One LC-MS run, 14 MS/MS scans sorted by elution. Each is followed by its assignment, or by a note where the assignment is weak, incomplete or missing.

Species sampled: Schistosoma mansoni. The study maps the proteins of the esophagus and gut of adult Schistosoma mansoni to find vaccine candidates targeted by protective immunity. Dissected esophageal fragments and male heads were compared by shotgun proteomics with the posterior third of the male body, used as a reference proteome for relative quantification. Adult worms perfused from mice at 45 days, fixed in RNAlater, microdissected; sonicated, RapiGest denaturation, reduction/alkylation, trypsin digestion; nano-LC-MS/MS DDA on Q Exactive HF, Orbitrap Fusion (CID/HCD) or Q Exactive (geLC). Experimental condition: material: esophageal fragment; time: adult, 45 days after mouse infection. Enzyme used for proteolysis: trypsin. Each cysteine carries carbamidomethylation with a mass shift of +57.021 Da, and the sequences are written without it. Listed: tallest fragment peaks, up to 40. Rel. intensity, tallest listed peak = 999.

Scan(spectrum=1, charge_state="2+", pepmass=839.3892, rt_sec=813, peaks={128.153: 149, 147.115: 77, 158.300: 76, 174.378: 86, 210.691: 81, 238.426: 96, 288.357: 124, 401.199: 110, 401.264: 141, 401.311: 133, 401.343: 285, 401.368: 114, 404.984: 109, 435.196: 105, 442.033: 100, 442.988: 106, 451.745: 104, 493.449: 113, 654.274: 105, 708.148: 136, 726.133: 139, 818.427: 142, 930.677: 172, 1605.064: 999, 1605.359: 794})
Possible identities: no confident match

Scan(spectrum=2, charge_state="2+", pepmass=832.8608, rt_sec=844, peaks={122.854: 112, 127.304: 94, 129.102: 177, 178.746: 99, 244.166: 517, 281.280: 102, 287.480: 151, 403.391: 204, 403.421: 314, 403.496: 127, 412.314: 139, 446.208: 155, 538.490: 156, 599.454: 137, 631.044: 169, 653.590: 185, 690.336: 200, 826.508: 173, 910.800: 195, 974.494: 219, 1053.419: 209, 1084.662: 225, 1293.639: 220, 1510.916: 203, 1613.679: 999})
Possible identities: none found

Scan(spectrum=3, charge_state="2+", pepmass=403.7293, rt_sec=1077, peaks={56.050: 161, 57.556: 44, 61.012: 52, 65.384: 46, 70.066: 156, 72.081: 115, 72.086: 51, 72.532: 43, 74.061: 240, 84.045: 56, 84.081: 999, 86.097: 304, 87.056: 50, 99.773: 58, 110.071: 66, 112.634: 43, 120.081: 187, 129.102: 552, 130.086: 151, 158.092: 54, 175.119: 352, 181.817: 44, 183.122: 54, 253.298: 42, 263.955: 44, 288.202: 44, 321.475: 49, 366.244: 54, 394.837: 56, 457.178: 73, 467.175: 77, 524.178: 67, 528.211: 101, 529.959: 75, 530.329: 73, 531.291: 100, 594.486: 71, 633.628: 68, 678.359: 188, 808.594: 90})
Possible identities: not identified

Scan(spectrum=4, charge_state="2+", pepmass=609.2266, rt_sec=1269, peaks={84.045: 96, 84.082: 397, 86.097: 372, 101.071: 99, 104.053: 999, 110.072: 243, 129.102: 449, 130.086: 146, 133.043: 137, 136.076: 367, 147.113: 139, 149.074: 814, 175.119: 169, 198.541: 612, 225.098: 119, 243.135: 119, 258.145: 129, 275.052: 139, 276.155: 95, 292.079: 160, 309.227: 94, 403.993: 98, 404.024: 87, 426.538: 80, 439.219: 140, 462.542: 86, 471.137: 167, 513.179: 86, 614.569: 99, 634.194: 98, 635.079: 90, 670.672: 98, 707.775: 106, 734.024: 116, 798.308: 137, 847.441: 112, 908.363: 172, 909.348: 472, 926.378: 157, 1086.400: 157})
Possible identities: {"MCQEDDYEK": "95%"}
Identified fragments:
mz,ion
147.113,y1
276.155,y2
439.219,y3
798.308,y6
926.378,y7
1086.400,y8
292.079,b2
129.102,y1-H2O
130.086,y1-NH3
258.145,y2-H2O
908.363,y7-H2O
909.348,y7-NH3
84.045,imm(E-H2O)
84.082,imm(K-NH3)
101.071,imm(Q)
104.053,imm(M)
133.043,imm(C(cam))
136.076,imm(Y)

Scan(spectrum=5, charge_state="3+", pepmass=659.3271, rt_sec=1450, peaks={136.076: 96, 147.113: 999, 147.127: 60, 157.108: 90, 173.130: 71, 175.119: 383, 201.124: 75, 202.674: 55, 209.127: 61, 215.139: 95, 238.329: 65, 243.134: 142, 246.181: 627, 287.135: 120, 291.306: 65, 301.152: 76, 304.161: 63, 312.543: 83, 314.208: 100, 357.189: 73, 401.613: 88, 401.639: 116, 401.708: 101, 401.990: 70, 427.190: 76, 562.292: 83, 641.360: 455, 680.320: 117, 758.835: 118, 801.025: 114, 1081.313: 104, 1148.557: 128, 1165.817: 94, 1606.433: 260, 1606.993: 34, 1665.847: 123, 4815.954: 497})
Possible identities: {"RAETSNRVDDNEETIVK": "90%"}
Identified fragments:
mz,ion
147.113,y1
246.181,y2
357.189,b3
758.835,b13++
314.208,TIV internal

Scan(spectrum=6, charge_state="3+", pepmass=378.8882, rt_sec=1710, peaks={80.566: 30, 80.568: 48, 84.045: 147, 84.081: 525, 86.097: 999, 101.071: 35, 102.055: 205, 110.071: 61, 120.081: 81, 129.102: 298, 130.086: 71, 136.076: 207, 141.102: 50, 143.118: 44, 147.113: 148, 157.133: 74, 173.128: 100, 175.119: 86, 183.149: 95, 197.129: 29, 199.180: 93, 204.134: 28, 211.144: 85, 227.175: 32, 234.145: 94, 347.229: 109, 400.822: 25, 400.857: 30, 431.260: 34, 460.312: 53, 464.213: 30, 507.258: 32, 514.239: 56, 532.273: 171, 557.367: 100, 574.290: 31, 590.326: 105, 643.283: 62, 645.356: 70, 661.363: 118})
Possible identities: {"SKQYAPILSK": "95%"}
Identified fragments:
mz,ion
147.113,y1
234.145,y2
347.229,y3
460.312,y4
557.367,y5
507.258,b4
129.102,y1-H2O
130.086,y1-NH3
84.045,imm(Q-NH3)
84.081,imm(K-NH3)
86.097,imm(L/I)
101.071,imm(Q)
136.076,imm(Y)

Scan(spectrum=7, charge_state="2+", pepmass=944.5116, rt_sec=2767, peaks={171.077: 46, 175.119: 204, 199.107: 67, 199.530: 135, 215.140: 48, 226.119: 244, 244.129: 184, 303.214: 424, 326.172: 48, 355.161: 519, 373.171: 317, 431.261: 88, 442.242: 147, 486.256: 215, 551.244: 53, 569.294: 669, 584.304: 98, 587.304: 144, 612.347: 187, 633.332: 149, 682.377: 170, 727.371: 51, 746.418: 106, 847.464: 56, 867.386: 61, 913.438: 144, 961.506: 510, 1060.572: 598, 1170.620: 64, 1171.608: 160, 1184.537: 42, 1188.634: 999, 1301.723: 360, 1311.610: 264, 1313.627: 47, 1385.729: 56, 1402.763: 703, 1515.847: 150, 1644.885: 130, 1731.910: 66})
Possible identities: no confident match

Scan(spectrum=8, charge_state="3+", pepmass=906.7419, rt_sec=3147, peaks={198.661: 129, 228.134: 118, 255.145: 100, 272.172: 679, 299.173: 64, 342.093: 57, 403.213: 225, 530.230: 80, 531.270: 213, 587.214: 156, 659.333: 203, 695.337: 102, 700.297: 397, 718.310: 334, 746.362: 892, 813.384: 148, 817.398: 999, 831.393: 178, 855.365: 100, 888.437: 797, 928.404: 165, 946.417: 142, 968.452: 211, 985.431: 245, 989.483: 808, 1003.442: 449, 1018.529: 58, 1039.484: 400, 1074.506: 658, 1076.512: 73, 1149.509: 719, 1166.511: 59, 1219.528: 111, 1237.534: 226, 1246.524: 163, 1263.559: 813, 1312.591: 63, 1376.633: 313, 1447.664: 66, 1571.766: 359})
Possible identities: {"FLSNDWM[Oxidation]FSRGYMDFPLGDTFR": "35%", "anything else": "65%"}
Identified fragments:
mz,ion
403.213,y7++
831.393,y14++
1263.559,b21-H2O++
Likely also present: LNSDACLALCTQFDGK/2 at m/z 906.92, with b2 228.134, y6 695.337, y7 855.365, y8 968.452, y9 1039.484

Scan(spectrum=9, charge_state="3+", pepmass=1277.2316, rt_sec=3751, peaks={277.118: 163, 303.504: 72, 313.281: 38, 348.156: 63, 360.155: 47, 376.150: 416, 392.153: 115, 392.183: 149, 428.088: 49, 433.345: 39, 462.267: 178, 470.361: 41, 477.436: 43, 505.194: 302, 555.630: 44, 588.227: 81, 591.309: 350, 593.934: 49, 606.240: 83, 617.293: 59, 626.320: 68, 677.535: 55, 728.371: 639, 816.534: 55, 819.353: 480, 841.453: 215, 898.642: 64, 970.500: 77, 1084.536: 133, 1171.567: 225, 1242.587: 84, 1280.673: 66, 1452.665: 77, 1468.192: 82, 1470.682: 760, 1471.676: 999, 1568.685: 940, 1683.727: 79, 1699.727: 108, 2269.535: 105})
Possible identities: no peptide assigned

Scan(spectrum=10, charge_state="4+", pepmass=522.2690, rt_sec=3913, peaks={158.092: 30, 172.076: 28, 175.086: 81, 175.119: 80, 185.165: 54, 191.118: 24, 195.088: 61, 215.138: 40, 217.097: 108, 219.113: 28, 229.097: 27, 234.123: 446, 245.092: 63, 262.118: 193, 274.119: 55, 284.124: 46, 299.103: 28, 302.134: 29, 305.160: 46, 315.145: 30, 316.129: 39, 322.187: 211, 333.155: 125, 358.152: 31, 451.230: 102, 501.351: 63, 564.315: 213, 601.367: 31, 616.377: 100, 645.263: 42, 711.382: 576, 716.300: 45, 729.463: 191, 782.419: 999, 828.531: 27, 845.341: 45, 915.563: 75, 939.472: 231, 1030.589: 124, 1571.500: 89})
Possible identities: unidentified
Some peaks fit a peptide that may have been co-isolated: GHYTEGAELVDSVLDVVRK/4 at m/z 522.52, with b2 195.088, b3 358.152, y4 501.351, y5 616.377, b6 645.263, b7 716.300, y6 729.463, y7 828.531, b8 845.341, y8 915.563, y9 1030.589

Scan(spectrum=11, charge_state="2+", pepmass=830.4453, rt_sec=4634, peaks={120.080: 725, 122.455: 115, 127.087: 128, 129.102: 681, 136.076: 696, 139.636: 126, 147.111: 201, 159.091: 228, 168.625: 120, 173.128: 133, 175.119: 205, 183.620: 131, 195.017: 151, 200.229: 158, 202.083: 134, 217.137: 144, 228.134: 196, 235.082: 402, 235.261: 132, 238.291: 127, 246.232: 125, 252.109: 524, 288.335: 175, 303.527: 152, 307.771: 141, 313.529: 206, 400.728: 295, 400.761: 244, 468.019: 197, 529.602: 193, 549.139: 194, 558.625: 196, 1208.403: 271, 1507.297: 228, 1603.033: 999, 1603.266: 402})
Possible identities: not identified

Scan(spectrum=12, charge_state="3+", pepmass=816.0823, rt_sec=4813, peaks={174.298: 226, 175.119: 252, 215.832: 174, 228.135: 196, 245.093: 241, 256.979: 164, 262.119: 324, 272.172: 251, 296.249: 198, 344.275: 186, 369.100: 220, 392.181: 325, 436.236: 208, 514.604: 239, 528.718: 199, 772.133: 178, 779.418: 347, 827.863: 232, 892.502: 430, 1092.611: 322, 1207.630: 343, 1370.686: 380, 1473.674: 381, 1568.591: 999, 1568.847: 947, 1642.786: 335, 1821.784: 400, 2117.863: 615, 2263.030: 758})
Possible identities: unidentified

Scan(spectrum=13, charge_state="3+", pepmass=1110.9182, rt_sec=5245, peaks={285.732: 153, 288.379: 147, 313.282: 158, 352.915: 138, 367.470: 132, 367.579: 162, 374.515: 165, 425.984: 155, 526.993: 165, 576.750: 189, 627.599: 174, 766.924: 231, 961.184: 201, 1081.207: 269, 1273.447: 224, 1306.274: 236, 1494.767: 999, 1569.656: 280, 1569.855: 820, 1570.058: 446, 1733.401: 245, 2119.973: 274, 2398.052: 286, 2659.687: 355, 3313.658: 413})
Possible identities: no peptide assigned

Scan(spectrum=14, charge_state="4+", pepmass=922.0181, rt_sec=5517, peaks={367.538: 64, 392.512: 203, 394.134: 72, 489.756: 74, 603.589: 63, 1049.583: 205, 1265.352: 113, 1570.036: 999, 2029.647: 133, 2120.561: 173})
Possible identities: none found